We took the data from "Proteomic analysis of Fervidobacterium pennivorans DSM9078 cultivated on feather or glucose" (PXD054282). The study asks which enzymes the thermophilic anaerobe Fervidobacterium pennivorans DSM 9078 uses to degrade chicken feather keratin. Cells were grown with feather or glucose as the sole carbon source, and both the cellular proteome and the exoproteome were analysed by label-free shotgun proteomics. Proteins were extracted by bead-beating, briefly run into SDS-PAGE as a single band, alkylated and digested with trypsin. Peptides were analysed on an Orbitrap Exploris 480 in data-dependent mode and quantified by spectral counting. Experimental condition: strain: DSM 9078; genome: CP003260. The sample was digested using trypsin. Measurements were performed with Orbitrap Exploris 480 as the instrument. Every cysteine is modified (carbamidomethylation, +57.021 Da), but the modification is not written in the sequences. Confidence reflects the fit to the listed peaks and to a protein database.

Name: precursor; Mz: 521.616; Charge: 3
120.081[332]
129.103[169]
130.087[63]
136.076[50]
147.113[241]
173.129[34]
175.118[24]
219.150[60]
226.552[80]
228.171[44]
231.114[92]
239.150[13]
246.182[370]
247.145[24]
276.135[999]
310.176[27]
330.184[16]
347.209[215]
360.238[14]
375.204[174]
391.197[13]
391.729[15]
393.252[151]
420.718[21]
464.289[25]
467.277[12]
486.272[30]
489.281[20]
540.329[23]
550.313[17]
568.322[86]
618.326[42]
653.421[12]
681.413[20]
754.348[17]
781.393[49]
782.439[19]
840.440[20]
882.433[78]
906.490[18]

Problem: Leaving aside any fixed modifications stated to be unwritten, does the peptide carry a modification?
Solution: The answer is no.

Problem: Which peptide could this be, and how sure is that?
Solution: VRPNTITYEEGRK
Certainty: very strong, 99%

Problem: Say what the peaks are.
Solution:
b2-NH3++ 120.081
y1-H2O+ 129.103
y1-NH3+ 130.087
Y immonium 136.076
y1+ 147.113
b2-NH3+ 239.150
y3+ 360.238
y6++ 391.197
b7++ 391.729
b4+ 467.277
y4+ 489.281
a5+ 540.329
b5-H2O+ 550.313
b5+ 568.322
y5+ 618.326
b6+ 681.413
y6+ 781.393
b7+ 782.439
y7+ 882.433

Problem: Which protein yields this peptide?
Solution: tRNA (guanine-N(1)-)-methyltransferase C-terminal domain-containing protein (Ferpe_0926, H9UBZ4), residues 115 to 127.

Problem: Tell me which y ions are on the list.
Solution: y1, y3, y4, y5, y6 and y7.

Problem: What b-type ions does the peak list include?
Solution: b4, b5, b6 and b7.

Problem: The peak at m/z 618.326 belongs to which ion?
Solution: The signal at m/z 618.326 is annotated y5+: the last 5 residues (EEGRK), charge 1+.